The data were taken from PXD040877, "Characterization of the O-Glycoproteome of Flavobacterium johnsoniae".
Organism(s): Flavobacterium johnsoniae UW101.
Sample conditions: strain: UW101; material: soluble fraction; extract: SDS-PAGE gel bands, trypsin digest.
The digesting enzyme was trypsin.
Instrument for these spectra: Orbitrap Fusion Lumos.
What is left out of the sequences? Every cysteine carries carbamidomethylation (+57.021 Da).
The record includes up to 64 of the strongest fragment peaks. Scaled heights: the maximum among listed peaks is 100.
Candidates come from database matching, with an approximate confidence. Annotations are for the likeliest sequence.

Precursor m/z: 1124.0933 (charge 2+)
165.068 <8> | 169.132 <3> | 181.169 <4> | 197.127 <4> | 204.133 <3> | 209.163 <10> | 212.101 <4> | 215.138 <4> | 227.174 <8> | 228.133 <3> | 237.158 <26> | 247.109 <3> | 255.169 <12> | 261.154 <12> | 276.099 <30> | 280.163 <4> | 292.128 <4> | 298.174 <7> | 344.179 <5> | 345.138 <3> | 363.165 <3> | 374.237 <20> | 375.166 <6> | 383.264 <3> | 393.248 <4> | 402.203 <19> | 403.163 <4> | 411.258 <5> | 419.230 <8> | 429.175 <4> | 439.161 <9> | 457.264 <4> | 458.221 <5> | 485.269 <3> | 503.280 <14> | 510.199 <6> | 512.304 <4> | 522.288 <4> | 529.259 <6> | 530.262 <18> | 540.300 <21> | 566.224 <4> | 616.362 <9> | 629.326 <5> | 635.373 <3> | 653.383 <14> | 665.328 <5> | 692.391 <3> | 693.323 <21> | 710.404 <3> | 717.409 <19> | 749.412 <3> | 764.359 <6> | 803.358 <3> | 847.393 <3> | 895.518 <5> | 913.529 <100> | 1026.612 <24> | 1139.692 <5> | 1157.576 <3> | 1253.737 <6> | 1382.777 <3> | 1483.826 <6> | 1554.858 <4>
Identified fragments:
204.133,y2 +GK
261.154,y3 +G
374.237,y4 +L
503.280,y5 +E
616.362,y6 +L
717.409,y7 +T
913.529,y9 +PV
1026.612,y10 +I
1139.692,y11 +I
1253.737,y12 +N
1382.777,y13 +E
1483.826,y14 +T
1554.858,y15 +A
255.169,b2 +[Acetyl]-LV
402.203,b3 +M[Oxidation]
530.262,b4 +Q
693.323,b5 +Y
764.359,b6 +A
485.269,y5-H2O
895.518,y9-H2O
237.158,b2-H2O
629.326,b5-CH4SO
847.393,b7-H2O
1157.576,b10-CH4SO
227.174,a2
665.328,a5
169.132,internal PV-CO
197.127,internal PV
215.138,internal TL
228.133,internal NI
247.109,internal VM[Oxidation]
276.099,internal M[Oxidation]Q
280.163,internal PVT-H2O
292.128,internal QY
298.174,internal PVT
344.179,internal TLE
345.138,internal TEN
363.165,internal QYA
375.166,internal VM[Oxidation]Q
411.258,internal IPVT
439.161,internal M[Oxidation]QY
457.264,internal TLEL
458.221,internal TENI
510.199,internal M[Oxidation]QYA
540.300,internal PVTLE
653.383,internal PVTLEL
Call: [Acetyl]-LVM[Oxidation]QYATENIIPVTLELGGK
Estimated confidence: strong, 90%
Modifications: acetylation on the N-terminus and oxidation on M3; Elemental formula: C101H167N23O32S; Calculated monoisotopic mass: 2246.1868 Da; Error: -6.6 ppm; Explained intensity: 86%; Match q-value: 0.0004; Protein: Aldehyde dehydrogenase (Fjoh_2967, A5FFM7); Location: 242-261; Taxon: Flavobacterium johnsoniae; Observed mass: 2246.172 Da; Order not shown by the fragments: L1-V2, P12-V13, G19-K20